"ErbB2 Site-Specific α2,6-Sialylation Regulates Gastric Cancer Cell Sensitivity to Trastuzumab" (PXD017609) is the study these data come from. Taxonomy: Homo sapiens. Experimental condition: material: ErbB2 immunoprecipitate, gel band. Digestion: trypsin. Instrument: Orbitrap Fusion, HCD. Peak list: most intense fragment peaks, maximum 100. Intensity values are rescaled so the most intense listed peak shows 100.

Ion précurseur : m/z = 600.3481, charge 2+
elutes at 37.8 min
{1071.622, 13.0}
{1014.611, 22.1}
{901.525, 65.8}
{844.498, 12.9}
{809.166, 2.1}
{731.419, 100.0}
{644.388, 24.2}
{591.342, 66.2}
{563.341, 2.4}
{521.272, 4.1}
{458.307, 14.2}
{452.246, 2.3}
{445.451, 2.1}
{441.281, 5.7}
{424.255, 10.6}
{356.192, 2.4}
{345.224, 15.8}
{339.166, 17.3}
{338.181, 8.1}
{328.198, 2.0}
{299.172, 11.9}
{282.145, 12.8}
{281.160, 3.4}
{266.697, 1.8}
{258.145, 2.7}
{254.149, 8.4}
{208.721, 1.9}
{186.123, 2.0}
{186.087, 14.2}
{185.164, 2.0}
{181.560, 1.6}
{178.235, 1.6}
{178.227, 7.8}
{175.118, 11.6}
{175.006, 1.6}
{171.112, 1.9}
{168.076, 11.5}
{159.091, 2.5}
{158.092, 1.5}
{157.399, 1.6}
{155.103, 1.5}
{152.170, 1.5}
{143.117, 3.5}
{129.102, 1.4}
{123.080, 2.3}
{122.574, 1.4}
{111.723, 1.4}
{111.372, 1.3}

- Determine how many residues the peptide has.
  Residues: 11.

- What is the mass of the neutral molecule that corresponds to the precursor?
  1198.682 Da, where the mass equals 2 times (m/z − 1.00728).

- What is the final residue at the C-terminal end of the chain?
  R, that is, arginine.

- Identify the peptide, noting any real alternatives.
  QGLGISWLGLR (0.99)

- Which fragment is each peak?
  175.118 is y1 | 345.224 is y3 | 458.307 is y4 | 644.388 is y5 | 731.419 is y6 | 844.498 is y7 | 901.525 is y8 | 1014.611 is y9 | 1071.622 is y10 | 186.087 is b2 | 299.172 is b3 | 356.192 is b4 | 328.198 is y3-17 | 441.281 is y4-17 | 168.076 is b2-18 | 281.160 is b3-18 | 282.145 is b3-17 | 338.181 is b4-18 | 339.166 is b4-17 | 452.246 is b5-17 | 158.092 is a2 | 591.342 is precursor-18(2+) | 143.117 is int(GL-28) | 171.112 is int(GL) | 258.145 is int(GIS) | 159.091 is immonium W